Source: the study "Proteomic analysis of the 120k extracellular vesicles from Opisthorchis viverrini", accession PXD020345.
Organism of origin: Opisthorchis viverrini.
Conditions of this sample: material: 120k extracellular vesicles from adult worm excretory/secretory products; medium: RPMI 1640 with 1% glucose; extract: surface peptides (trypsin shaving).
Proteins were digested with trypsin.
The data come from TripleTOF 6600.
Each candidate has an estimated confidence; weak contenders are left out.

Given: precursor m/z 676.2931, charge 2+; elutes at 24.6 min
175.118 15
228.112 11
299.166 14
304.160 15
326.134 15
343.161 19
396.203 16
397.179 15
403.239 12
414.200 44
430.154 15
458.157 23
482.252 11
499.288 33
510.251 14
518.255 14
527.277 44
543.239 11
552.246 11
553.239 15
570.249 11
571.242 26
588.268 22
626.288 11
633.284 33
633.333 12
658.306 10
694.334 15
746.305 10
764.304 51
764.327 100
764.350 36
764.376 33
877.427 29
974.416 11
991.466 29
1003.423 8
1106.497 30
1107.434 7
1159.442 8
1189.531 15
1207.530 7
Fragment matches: y1 at 175.118; y2 at 304.160; internal DNI at 343.161; b5-17 at 458.157; y4 at 518.255; b6-18 at 570.249; b6-17 at 571.242; b6 at 588.268; y5 at 633.284; y6-18 at 746.305; y6 at 764.327; y8-17 at 974.416; y8 at 991.466; y9 at 1106.497; b11-18 at 1159.442; y10-18 at 1189.531; y10 at 1207.530
Top candidate: GSTDNIMDDVER (99%)
Calculated monoisotopic mass: 1350.5722 Da; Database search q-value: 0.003; Order taken from the database: G1-S2, N5-I6, D9-V10